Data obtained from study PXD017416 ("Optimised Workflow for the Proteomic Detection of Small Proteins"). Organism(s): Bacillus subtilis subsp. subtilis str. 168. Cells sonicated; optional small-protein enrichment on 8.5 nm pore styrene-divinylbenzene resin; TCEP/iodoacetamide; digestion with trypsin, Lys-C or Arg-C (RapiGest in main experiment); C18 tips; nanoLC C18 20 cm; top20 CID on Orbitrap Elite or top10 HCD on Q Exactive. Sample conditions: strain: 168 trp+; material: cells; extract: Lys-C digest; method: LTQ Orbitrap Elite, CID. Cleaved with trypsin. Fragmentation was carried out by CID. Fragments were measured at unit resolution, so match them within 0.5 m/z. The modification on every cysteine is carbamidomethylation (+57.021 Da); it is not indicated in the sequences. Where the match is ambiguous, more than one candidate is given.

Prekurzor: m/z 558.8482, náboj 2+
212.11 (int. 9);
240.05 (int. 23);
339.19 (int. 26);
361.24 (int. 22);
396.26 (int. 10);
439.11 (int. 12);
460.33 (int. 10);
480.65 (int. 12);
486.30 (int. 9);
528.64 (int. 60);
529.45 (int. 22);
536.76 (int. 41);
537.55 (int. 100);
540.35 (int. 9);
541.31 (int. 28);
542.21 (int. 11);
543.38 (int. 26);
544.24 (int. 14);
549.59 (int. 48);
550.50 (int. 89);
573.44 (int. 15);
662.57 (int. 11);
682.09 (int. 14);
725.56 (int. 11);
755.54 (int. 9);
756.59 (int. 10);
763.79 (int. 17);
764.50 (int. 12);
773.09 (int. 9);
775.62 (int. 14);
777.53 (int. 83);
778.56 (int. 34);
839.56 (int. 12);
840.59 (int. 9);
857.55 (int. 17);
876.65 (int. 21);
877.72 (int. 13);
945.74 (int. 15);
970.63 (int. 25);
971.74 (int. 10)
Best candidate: (+43.01)-QGIIRVFLK
Confidence in the match: medium
Measured neutral mass: 1115.682 Da
Fragment matches:
y5+: 662.57
y6+: 775.62
y8+: 945.74
b7+: 857.55
b8+: 970.63
b2-NH3+: 212.11
b7-H2O+: 839.56
precursor-H2O++: 549.59
b8+ isotope: 971.74